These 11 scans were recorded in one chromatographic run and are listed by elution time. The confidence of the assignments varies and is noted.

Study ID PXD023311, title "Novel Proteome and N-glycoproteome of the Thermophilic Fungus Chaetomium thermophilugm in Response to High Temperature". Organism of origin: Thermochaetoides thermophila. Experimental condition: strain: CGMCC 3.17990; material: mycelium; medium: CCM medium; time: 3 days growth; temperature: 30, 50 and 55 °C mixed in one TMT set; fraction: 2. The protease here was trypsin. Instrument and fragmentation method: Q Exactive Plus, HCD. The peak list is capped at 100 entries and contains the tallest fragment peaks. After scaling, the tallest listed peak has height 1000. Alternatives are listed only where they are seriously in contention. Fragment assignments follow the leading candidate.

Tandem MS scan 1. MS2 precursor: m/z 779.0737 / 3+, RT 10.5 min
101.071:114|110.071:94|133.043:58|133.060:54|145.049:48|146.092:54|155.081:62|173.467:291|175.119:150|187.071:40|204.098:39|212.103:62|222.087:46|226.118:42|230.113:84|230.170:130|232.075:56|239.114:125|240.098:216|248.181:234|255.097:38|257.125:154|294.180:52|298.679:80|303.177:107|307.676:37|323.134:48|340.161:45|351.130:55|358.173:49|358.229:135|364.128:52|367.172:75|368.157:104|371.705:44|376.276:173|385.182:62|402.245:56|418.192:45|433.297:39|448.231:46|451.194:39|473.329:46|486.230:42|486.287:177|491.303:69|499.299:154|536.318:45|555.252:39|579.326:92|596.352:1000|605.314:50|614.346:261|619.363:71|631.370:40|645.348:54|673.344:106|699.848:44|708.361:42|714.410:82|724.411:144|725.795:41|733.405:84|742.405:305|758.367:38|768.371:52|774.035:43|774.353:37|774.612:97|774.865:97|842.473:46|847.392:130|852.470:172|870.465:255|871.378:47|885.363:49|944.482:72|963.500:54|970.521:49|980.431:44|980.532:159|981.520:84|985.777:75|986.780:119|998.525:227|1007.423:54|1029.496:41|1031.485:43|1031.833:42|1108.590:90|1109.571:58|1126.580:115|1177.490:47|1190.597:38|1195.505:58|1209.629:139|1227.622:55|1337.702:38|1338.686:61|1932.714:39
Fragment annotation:
1209.629: y10
605.314: y10(2+)
1337.702: y11
358.229: b1
486.287: b2
614.346: b3
742.405: b4
870.465: b5
998.525: b6
1126.580: b7
714.410: a4
842.473: a5
970.521: a6
101.071: Imm-Q
230.170: cleaved tag
First choice: [+229.1629]-QQQQQQQQRPQQQQSLP [90%]
Modifications: a TMT 6/10/11-plex tag on the N-terminus
Theoretical neutral mass: 2334.1992 Da
Backbone bonds with an ion: 7 of 16

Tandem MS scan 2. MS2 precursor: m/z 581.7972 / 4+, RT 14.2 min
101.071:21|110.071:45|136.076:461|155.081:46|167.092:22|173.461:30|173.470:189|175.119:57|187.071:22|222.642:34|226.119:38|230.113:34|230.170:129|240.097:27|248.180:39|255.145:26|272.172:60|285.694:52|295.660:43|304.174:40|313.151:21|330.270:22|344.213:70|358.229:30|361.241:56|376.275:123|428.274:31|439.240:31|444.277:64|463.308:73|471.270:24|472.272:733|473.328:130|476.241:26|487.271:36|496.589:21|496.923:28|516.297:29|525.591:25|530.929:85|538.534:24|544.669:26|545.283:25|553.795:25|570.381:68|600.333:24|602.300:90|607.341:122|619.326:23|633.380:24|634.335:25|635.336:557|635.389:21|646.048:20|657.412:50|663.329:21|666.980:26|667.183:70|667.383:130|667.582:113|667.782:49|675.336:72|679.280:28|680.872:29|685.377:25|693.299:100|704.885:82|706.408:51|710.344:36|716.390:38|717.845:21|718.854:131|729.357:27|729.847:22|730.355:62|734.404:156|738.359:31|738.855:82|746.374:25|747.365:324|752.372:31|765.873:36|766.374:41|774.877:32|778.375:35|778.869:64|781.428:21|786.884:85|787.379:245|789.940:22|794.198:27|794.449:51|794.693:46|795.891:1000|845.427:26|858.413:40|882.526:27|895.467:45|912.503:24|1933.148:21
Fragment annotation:
175.119: y1
272.172: y2
428.274: y3
685.377: y5
912.503: y7
553.795: y8(2+)
675.336: y11(2+)
718.854: y12(2+)
747.365: y13(2+)
795.891: y14(2+)
530.929: y14(3+)
845.427: y15(2+)
344.213: b1
472.272: b2
635.336: b3
734.404: b4
255.145: y2-NH3
781.428: y6-NH3
545.283: y8-NH3(2+)
710.344: y12-NH3(2+)
738.359: y13-H2O(2+)
738.855: y13-NH3(2+)
786.884: y14-H2O(2+)
787.379: y14-NH3(2+)
716.390: b4-H2O
444.277: a2
607.341: a3
706.408: a4
155.081: int(PG)
187.071: int(GE)
101.071: Imm-Q
110.071: Imm-H
136.076: Imm-Y
230.170: cleaved tag
First choice: [+229.1629]-NQYVPGSGEGH[+57.0215]NLQERPR [45%] or [+229.1629]-NQYVPGSGE[+57.0215]GHNLQERPR [30%]

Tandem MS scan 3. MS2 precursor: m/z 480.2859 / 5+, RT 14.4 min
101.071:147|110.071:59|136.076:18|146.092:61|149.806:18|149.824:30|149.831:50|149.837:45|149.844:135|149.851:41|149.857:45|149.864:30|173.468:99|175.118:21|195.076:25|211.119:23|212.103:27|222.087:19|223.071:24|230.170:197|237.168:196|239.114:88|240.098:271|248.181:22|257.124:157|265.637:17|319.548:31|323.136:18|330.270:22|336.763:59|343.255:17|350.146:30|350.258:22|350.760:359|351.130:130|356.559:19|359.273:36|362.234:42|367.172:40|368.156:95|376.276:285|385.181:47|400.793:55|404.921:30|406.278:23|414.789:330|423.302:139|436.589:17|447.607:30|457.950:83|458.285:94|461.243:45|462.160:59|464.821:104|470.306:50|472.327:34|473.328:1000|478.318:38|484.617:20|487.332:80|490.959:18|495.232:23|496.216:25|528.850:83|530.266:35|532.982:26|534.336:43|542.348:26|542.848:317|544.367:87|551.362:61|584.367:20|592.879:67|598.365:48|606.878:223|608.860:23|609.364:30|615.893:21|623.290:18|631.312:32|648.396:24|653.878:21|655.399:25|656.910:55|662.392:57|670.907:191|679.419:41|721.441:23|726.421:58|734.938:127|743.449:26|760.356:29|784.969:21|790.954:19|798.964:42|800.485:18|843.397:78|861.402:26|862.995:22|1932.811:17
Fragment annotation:
376.276: y1
473.328: y2
237.168: y2(2+)
544.367: y3
800.485: y5
343.255: b1
350.760: b2(2+)
414.789: b3(2+)
542.848: b5(2+)
606.878: b6(2+)
670.907: b7(2+)
734.938: b8(2+)
798.964: b9(2+)
862.995: b10(2+)
655.399: y4-NH3
406.278: b3-NH3(2+)
470.306: b4-NH3(2+)
534.336: b5-NH3(2+)
598.365: b6-NH3(2+)
662.392: b7-NH3(2+)
726.421: b8-NH3(2+)
257.124: int(QQ)
385.181: int(QQQ)
101.071: Imm-Q
230.170: cleaved tag
First choice: [+229.1629]-LK[+229.1629]QQQQQQQQQAPK[+229.1629] with an M+1 precursor [99%]
Modifications: a TMT 6/10/11-plex tag on the N-terminus, a TMT 6/10/11-plex tag on K2 and a TMT 6/10/11-plex tag on K14
Theoretical neutral mass: 2395.3904 Da
Backbone bonds with an ion: 12 of 13

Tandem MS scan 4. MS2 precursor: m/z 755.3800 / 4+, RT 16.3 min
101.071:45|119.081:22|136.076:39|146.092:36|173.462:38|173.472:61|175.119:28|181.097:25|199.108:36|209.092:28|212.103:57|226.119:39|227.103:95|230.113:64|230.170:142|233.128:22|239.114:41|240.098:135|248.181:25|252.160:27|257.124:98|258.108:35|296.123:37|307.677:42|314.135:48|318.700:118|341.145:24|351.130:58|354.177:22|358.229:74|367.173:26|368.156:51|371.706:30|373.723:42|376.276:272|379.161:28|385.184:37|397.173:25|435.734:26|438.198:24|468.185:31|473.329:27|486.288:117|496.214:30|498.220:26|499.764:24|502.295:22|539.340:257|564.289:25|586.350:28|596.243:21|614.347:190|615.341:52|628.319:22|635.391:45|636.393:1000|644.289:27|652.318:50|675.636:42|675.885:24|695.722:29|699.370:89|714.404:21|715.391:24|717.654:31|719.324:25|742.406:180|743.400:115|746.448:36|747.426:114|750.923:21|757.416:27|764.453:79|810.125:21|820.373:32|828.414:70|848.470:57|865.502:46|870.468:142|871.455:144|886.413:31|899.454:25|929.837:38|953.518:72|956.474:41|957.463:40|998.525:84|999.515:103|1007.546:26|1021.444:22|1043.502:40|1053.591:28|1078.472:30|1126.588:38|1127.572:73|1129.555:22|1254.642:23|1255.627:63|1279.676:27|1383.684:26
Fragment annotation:
376.276: y1
539.340: y2
636.393: y3
318.700: y3(2+)
764.453: y4
865.502: y5
1279.676: y9
358.229: b1
486.288: b2
614.347: b3
742.406: b4
870.468: b5
998.525: b6
1127.572: b7
1255.627: b8
1383.684: b9
747.426: y4-NH3
848.470: y5-NH3
586.350: a3
199.108: int(PE-CO)
209.092: int(PE-H2O)
212.103: int(NP)
226.119: int(QP)
227.103: int(PE)
230.113: int(TQ)
257.124: int(QQ)
258.108: int(QQ[+0.9840])
296.123: int(PES-H2O)
314.135: int(PES)
341.145: int(NPE)
385.184: int(QQQ)
644.289: int(PESTTQ)
101.071: Imm-Q
136.076: Imm-Y
230.170: cleaved tag
First choice: [+229.1629]-QQQQQQQ[+0.9840]QQQNNPESTTQPYK[+229.1629] [80%] or [+229.1629]-QQQQQQQQ[+0.9840]QQNNPESTTQPYK[+229.1629] [10%] or [+229.1629]-QQQQQQ[+0.9840]QQQQNNPESTTQPYK[+229.1629] [5%]

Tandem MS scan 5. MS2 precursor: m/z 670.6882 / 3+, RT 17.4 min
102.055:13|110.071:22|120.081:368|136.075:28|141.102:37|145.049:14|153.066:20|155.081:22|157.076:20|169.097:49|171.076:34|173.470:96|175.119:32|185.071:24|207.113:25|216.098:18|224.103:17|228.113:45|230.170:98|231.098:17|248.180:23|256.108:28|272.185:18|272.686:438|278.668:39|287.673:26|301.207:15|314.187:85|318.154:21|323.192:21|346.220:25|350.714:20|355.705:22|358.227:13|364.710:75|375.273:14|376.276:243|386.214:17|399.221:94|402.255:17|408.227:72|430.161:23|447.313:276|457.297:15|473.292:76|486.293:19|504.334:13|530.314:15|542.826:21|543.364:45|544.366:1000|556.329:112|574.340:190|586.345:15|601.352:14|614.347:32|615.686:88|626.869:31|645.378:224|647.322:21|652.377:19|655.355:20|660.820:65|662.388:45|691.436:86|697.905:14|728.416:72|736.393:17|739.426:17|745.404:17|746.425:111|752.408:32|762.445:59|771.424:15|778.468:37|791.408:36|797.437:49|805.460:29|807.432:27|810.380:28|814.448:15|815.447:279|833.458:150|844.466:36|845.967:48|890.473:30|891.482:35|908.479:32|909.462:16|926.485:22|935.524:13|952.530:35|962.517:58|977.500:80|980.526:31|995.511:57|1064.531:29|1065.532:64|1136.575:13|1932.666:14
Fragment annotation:
175.119: y1
574.340: y5
287.673: y5(2+)
645.378: y6
323.192: y6(2+)
746.425: y7
358.227: b1
486.293: b2
614.347: b3
556.329: y5-H2O
278.668: y5-H2O(2+)
314.187: y6-H2O(2+)
728.416: y7-H2O
364.710: y7-H2O(2+)
909.462: b14-NH3(2+)
586.345: a3
110.071: Imm-H
230.170: cleaved tag
First choice: [+229.1629]-QQQQQQQHTAVSGRR with an M+1 precursor [30%] or [+229.1629]-QQQQQQQ[+0.9840]HTAVSGRR [25%] or [+229.1629]-QQQQQQ[+0.9840]QHTAVSGRR [15%] or [+229.1629]-QQQQQ[+0.9840]QQHTAVSGRR [10%]

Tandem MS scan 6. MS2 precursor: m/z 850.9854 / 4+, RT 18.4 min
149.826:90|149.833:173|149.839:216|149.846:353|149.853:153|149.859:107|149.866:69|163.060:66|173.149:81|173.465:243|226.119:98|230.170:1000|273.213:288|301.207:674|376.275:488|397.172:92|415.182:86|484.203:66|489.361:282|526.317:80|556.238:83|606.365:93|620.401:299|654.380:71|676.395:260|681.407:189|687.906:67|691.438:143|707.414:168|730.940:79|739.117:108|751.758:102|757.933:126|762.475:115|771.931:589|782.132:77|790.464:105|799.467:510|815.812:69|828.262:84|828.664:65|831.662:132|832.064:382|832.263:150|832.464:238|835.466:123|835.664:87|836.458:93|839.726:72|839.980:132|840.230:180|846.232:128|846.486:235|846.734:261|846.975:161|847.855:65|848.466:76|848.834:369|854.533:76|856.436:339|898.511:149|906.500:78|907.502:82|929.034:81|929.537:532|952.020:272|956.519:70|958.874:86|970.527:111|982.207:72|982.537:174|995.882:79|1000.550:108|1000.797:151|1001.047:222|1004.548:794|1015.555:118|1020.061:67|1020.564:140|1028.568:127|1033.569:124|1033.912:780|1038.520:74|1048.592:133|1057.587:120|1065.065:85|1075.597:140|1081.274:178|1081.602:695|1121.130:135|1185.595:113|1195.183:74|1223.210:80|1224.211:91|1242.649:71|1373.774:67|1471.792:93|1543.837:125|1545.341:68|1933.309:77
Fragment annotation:
376.275: y1
606.365: y3
707.414: y4
836.458: y5
907.502: y6
1004.548: y7
681.407: y8(2+)
730.940: y9(2+)
929.537: y13(2+)
739.117: y14(3+)
782.132: y15(3+)
1223.210: y16(2+)
815.812: y16(3+)
848.834: y17(3+)
1373.774: y19(2+)
958.874: y20(3+)
1033.912: y22(3+)
301.207: b1
526.317: b3
654.380: b4
856.436: b6
1185.595: b9
771.931: b10(2+)
906.500: b13(2+)
970.527: b14(2+)
1020.061: b15(2+)
799.467: b16(3+)
898.511: b19(3+)
273.213: a1
846.232: p-H2O(4+)
846.486: p-NH3(4+)
226.119: int(PQ)
556.238: int(PQQSD)
854.533: int(PTAQVK[+229.1629])
230.170: cleaved tag
846.734: p-NH3(4+)+i
1020.564: b15(2+)+i
First choice: [+229.1629]-APQQSDVTEK[+229.1629]PTAQVK[+229.1629]PAETTEK[+229.1629] with an M+1 precursor [90%]
Modifications: a TMT 6/10/11-plex tag on the N-terminus, a TMT 6/10/11-plex tag on K10, a TMT 6/10/11-plex tag on K16 and a TMT 6/10/11-plex tag on K23
Theoretical neutral mass: 3398.9068 Da
Backbone bonds with an ion: 17 of 22

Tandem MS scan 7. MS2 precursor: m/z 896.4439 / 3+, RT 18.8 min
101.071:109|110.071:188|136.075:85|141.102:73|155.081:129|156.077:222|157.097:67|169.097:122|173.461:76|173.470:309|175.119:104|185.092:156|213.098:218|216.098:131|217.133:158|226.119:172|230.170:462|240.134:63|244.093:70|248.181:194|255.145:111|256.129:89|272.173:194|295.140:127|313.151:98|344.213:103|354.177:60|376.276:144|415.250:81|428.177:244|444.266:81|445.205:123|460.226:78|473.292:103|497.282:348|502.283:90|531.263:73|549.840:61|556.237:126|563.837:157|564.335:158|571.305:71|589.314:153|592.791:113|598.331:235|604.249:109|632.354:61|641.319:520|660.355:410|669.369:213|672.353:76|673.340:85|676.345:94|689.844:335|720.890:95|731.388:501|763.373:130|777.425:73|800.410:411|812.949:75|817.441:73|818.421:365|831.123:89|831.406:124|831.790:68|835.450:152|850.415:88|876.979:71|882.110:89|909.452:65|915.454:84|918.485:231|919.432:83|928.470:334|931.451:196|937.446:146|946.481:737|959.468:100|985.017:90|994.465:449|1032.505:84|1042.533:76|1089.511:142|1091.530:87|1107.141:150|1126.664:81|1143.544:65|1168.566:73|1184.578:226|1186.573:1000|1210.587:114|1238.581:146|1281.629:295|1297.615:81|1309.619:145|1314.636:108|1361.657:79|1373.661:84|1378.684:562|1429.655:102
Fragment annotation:
175.119: y1
460.226: y5
531.263: y6
673.340: y8
831.406: y10
959.468: y11
1184.578: y13
592.791: y13(2+)
1281.629: y14
641.319: y14(2+)
1378.684: y15
689.844: y15(2+)
676.345: b6
763.373: b7
850.415: b8
937.446: b9
994.465: b10
1238.581: b12
1309.619: b13
1361.657: y15-NH3
919.432: b9-H2O
909.452: a9
1210.587: a12
216.098: int(GTG)
354.177: int(PQQ)
101.071: Imm-Q
230.170: cleaved tag
First choice: [+229.1629]-SSGTGGSSSGPFAPPPQQSAAAAGGGNR [99%]
Modifications: a TMT 6/10/11-plex tag on the N-terminus
Theoretical neutral mass: 2686.2898 Da
Backbone bonds with an ion: 15 of 27

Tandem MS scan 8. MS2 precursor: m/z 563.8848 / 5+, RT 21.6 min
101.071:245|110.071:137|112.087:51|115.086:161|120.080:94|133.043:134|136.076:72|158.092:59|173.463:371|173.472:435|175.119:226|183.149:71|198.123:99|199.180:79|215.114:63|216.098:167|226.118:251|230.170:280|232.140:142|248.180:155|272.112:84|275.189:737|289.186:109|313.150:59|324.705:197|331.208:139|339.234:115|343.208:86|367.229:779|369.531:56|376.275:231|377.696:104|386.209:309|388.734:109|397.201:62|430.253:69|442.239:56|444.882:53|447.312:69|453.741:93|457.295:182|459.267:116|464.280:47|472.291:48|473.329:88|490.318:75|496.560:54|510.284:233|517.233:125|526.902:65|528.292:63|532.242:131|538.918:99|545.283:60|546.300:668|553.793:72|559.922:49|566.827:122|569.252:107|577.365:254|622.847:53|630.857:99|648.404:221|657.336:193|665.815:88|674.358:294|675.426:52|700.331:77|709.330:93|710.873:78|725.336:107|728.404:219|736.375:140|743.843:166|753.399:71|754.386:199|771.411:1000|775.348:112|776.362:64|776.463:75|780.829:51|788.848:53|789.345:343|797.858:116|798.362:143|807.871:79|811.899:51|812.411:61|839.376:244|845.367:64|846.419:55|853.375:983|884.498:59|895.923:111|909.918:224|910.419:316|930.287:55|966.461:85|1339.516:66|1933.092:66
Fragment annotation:
175.119: y1
232.140: y2
331.208: y3
459.267: y4
546.300: y5
674.358: y6
771.411: y7
386.209: y7(2+)
884.498: y8
811.899: y14(2+)
367.229: b1
464.280: b2
577.365: b3
289.186: b3(2+)
648.404: b4
324.705: b4(2+)
776.463: b5
388.734: b5(2+)
553.793: b8(2+)
665.815: b10(2+)
709.330: b11(2+)
789.345: b12(2+)
853.375: b13(2+)
909.918: b14(2+)
966.461: b15(2+)
158.092: y1-NH3
215.114: y2-NH3
442.239: y4-NH3
528.292: y5-H2O
657.336: y6-NH3
753.399: y7-H2O
754.386: y7-NH3
377.696: y7-NH3(2+)
846.419: y15-H2O(2+)
430.253: b6-H2O(2+)
545.283: b8-NH3(2+)
700.331: b11-H2O(2+)
780.829: b12-NH3(2+)
339.234: a1
198.123: int(PQ-CO)
216.098: int(TN)
226.118: int(PQ)
313.150: int(PQS)
101.071: Imm-Q
110.071: Imm-H
112.087: Imm-R-NH3
133.043: Imm-C(cam)
230.170: cleaved tag
910.419: b14(2+)+i
First choice: [+229.1629]-HPIAQTNDSDSC[+57.0215]QIIIPQSQVGR with a sodium ion in place of a proton (+21.982 Da); the site is not settled [90%]

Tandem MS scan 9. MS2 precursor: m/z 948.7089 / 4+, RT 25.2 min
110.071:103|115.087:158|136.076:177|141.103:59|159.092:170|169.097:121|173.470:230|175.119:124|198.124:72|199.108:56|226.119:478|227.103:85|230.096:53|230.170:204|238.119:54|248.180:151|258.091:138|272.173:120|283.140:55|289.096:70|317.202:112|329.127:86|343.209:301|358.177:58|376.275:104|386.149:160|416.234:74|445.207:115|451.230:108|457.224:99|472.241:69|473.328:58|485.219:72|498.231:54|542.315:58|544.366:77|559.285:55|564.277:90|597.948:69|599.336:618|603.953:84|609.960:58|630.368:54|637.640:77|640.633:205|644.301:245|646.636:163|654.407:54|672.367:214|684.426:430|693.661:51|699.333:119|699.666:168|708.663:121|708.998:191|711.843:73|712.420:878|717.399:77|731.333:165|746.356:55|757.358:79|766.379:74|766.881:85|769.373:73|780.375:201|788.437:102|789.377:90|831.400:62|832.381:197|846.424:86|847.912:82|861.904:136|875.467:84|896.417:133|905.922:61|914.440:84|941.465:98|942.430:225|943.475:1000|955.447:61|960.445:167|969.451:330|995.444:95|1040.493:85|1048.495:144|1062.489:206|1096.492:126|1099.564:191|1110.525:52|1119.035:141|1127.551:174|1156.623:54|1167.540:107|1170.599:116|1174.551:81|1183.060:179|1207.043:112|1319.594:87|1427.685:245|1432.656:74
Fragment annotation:
175.119: y1
272.173: y2
343.209: y3
559.285: y5
672.367: y6
416.234: b2
630.368: b4
717.399: b5
788.437: b6
875.467: b7
1127.551: b9
564.277: b9(2+)
711.843: b12(2+)
780.375: b13(2+)
861.904: b14(2+)
603.953: b15(3+)
969.451: b16(2+)
646.636: b16(3+)
1062.489: b17(2+)
708.663: b17(3+)
1119.035: b18(2+)
746.356: b18(3+)
1183.060: b19(2+)
896.417: b15-H2O(2+)
960.445: b16-H2O(2+)
1110.525: b18-NH3(2+)
1174.551: b19-NH3(2+)
1099.564: a9
289.096: int(C[+57.0215]AG)
329.127: int(PC[+57.0215]A)
386.149: int(QPC[+57.0215])
485.219: int(PC[+57.0215]AGV)
110.071: Imm-H
136.076: Imm-Y
159.092: Imm-W
230.170: cleaved tag
708.998: b17(3+)+i
First choice: [+229.1629]-ADTLSASHDHGTHYSQWIQPC[+57.0215]AGVPGNLTDAPR with an M+3 precursor [90%]
Modifications: a TMT 6/10/11-plex tag on the N-terminus and carbamidomethylation on C21
Theoretical neutral mass: 3787.7964 Da
Backbone bonds with an ion: 19 of 32

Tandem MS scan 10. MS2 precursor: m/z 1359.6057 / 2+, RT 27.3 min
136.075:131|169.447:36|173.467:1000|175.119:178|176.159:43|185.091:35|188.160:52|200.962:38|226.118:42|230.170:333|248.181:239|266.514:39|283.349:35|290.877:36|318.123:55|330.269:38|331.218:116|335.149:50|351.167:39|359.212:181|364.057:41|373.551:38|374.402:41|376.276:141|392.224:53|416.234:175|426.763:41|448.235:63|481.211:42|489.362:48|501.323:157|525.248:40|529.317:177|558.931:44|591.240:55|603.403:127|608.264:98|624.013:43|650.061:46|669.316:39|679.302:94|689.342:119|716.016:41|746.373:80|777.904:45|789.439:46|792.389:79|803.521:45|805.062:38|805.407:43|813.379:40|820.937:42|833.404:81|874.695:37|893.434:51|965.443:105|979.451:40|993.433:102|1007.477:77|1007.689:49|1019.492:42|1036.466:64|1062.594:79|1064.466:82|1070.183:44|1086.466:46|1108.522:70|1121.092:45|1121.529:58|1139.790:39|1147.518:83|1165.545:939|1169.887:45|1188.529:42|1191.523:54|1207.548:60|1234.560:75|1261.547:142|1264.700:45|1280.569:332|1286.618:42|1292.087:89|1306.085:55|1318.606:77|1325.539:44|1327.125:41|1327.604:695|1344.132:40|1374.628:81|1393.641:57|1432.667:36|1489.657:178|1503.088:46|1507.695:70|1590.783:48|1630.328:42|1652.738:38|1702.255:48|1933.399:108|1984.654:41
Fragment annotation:
175.119: y1
335.149: y2
448.235: y3
608.264: y4
679.302: y5
792.389: y6
893.434: y7
1007.477: y8
1108.522: y9
1165.545: y10
1280.569: y11
1393.641: y12
1507.695: y13
359.212: b1
416.234: b2
529.317: b3
689.342: b4
746.373: b5
833.404: b6
993.433: b7
1064.466: b8
1325.539: b10
318.123: y2-NH3
591.240: y4-NH3
1261.547: b10-CH4SO
1374.628: b11-CH4SO
1489.657: b12-CH4SO
331.218: a1
501.323: a3
805.407: a6
965.443: a7
1327.604: p-CH4SO(2+)
230.170: cleaved tag
First choice: [+229.1629]-EGIC[+57.0215]GSC[+57.0215]AM[+15.9949]NIN[+0.9840]GTNTLAC[+57.0215]LC[+57.0215]R [90%]
Modifications: a TMT 6/10/11-plex tag on the N-terminus, carbamidomethylation on C4, carbamidomethylation on C7, oxidation on M9, deamidation on N12, carbamidomethylation on C19 and carbamidomethylation on C21
Theoretical neutral mass: 2717.1903 Da
Backbone bonds with an ion: 21 of 21

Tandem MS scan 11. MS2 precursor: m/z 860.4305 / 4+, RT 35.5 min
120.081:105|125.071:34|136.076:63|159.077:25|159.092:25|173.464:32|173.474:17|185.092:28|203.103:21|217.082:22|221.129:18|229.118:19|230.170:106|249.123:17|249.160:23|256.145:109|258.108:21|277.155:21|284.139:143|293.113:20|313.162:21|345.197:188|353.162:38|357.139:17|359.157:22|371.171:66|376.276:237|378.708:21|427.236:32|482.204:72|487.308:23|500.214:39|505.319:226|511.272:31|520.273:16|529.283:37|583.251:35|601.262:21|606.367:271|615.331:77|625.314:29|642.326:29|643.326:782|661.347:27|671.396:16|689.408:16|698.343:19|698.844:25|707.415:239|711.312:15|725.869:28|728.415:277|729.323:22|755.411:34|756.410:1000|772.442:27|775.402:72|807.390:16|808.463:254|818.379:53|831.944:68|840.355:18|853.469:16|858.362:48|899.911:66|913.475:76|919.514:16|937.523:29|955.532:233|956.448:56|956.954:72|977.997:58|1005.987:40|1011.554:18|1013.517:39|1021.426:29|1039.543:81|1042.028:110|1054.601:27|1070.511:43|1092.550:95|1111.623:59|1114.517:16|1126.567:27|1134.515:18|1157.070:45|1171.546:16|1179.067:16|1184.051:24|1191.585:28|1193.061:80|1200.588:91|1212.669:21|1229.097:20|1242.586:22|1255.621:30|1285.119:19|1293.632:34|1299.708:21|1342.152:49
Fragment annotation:
376.276: y1
505.319: y2
606.367: y3
707.415: y4
808.463: y5
955.532: y6
1054.601: y7
1111.623: y8
1212.669: y9
1299.708: y10
725.869: y11(2+)
775.402: y12(2+)
831.944: y13(2+)
913.475: y14(2+)
977.997: y15(2+)
1013.517: y16(2+)
1042.028: y17(2+)
1092.550: y18(2+)
1157.070: y19(2+)
1200.588: y20(2+)
1293.632: y21(2+)
1342.152: y22(2+)
345.197: b1
529.283: b3
643.326: b4
756.410: b5
853.469: b6
1039.543: b7
1126.567: b8
1255.621: b9
487.308: y2-H2O
689.408: y4-H2O
937.523: y6-H2O
1191.585: y20-H2O(2+)
1285.119: y21-NH3(2+)
511.272: b3-H2O
625.314: b4-H2O
615.331: a4
728.415: a5
1011.554: a7
159.077: int(TG)
185.092: int(PS)
203.103: int(TT)
217.082: int(SE)
221.129: int(FT-CO)
249.123: int(FT)
249.160: int(YI-CO)
256.145: int(PW-CO)
258.108: int(GAE)
277.155: int(YI)
284.139: int(PW)
293.113: int(EY)
353.162: int(PWS-H2O)
359.157: int(ETGA)
371.171: int(PWS)
500.214: int(PWSE)
601.262: int(PWSET)
120.081: Imm-F
136.076: Imm-Y
159.092: Imm-W
230.170: cleaved tag
First choice: [+229.1629]-DPSNIPWSETGAEYIVESTGVFTTTEK[+229.1629] and a sodium ion in place of a proton (+21.982 Da), position not fixed by the fragments [90%]